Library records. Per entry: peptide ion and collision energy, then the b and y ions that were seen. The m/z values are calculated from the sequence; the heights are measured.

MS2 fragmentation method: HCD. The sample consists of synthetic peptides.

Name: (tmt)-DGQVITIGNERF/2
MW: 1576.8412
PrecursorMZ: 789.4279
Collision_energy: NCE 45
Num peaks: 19
166.086 5 y1
322.187 18 y2
345.197 34 b1
368.193 4 y6^2
402.219 26 b2
451.230 4 y3
530.277 100 b3
565.273 2 y4
622.294 6 y5
629.346 63 b4
735.378 5 y6
742.430 23 b5
836.426 5 y7
843.477 11 b6
949.510 3 y8
956.561 1 b7
1013.583 1 b8
1048.579 2 y9
1233.659 8 y11

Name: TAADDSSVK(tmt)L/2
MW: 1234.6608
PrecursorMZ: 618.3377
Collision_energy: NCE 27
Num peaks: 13
173.092 61 b2
244.129 29 b3
359.156 29 b4
474.183 19 b5
489.360 100 y2
532.295 14 y8^2
552.790 36 b9^2
588.428 44 y3
675.460 68 y4
762.492 58 y5
877.519 40 y6
992.546 43 y7
1063.583 32 y8

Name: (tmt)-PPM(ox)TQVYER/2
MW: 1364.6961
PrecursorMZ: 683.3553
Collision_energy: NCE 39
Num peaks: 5
175.119 100 y1
694.352 56 y5
795.400 22 y6
800.417 22 b5
899.486 11 b6

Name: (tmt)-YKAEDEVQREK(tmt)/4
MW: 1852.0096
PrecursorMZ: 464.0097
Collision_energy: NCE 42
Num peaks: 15
296.686 48 b3^2
331.213 10 y3^2
376.276 53 y1
393.234 100 b1
395.243 30 y4^2
418.721 9 b5^2
444.777 46 y5^2
505.318 36 y2
509.298 86 y6^2
521.328 48 b2
566.812 78 y7^2
592.366 9 b3
631.333 62 y8^2
666.852 29 y9^2
721.408 14 b4

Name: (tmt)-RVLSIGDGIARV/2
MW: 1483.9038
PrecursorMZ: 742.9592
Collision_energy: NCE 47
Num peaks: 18
274.187 9 y2
386.271 69 b1
485.340 7 b2
485.798 93 b7^2
514.309 44 b8^2
515.330 100 y5
598.424 6 b3
606.369 6 b10^2
630.357 6 y6
687.378 9 y7
800.462 6 y8
855.561 7 b6
887.495 9 y9
970.588 63 b7
1000.579 26 y10
1027.610 31 b8
1099.647 7 y11
1140.694 6 b9

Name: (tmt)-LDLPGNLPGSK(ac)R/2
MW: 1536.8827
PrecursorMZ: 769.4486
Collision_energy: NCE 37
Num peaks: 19
175.119 17 y1
343.254 16 b1
345.224 3 y2
458.281 100 b2
489.278 1 y4
571.365 22 b3
586.331 15 y5
668.418 1 b4
682.393 2 b11^2
699.415 3 y6
725.440 3 b5
813.458 2 y7
839.482 12 b6
870.479 1 y8
952.567 6 b7
967.532 20 y9
1080.616 12 y10
1195.643 3 y11
1363.778 2 b11

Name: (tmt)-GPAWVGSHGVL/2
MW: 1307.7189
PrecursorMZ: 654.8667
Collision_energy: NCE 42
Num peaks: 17
132.102 3 y1
231.170 3 y2
287.192 17 b1
288.192 1 y3
384.244 3 b2
425.251 10 y4
455.282 62 b3
511.274 14 b8^2
511.775 5 y10^2
539.785 23 b9^2
569.304 3 y6
641.361 100 b4
668.373 1 y7
740.429 32 b5
797.451 49 b6
854.452 3 y8
884.483 58 b7

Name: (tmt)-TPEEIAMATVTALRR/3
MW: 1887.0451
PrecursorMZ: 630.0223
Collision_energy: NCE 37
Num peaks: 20
175.119 100 y1
308.698 4 y5^2
331.218 26 b1
408.756 9 y7^2
444.275 9 y8^2
509.795 9 y9^2
515.341 9 y4
545.313 9 y10^2
557.313 13 b3
601.856 13 y11^2
616.389 13 y5
666.377 4 y12^2
686.356 56 b4
715.457 9 y6
779.423 52 y14^2
816.505 13 y7
857.474 17 b14^2
870.477 39 b6
887.542 9 y8
1018.583 4 y9

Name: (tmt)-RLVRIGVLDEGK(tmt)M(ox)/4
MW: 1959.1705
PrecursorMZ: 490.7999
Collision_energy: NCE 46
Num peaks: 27
166.053 60 y1
193.639 12 b1^2
250.181 2 b2^2
252.180 9 b4^3
262.159 4 y2^2
299.716 2 b3^2
308.882 27 b6^3
341.904 15 b7^3
377.766 17 b4^2
379.599 10 b8^3
386.271 13 b1
417.941 100 b9^3
434.308 6 b5^2
460.956 6 b10^3
462.819 44 b6^2
479.963 3 b11^3
499.355 13 b2
512.353 37 b7^2
523.311 8 y2
568.895 21 b8^2
580.333 8 y3
598.424 4 b3
626.409 84 b9^2
690.930 5 b10^2
719.441 9 b11^2
924.630 2 b6
1437.874 2 b11

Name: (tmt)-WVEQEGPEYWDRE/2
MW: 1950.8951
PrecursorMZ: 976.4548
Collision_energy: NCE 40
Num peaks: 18
148.060 7 y1
304.162 86 y2
416.250 100 b1
419.188 12 y3
515.318 35 b2
605.268 17 y4
644.361 52 b3
768.331 31 y5
772.419 30 b4
901.462 24 b5
958.483 26 b6
994.427 6 y7
1051.448 41 y8
1180.491 7 y9
1184.578 10 b8
1308.549 10 y10
1437.592 4 y11
1536.660 6 y12

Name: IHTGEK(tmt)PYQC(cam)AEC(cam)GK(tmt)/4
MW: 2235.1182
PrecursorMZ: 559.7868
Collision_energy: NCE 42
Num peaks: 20
217.152 2 y2^2
251.150 77 b2
297.168 9 y3^2
331.529 2 b7^3
352.198 10 b3
376.276 28 y1
409.219 1 b4
433.297 100 y2
448.264 51 b6^2
496.790 6 b7^2
538.262 4 b5
578.322 18 b8^2
593.328 74 y3
642.351 9 b9^2
708.352 2 y14^3
722.370 30 y4
757.885 2 b11^2
793.408 6 y5
895.520 4 b6
953.438 3 y6

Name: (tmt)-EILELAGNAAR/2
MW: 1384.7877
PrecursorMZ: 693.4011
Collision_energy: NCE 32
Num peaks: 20
175.119 50 y1
246.156 6 y2
317.193 7 y3
359.213 76 b1
431.236 4 y4
472.297 46 b2
488.258 13 y5
559.295 18 y6
585.381 35 b3
672.379 61 y7
714.424 100 b4
801.421 46 y8
827.508 56 b5
898.545 40 b6
914.505 79 y9
955.566 29 b7
1027.589 81 y10
1069.609 23 b8
1140.646 24 b9
1211.683 31 b10

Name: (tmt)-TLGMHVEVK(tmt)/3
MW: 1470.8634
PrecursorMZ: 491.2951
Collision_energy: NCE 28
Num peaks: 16
352.231 2 y4^2
376.276 30 y1
385.215 100 b5^2
420.761 17 y5^2
434.749 25 b6^2
444.302 1 b2
475.344 32 y2
486.281 3 y6^2
499.271 38 b7^2
501.323 9 b3
548.805 7 b8^2
571.334 2 y8^2
604.387 70 y3
632.364 50 b4
703.455 27 y4
769.423 9 b5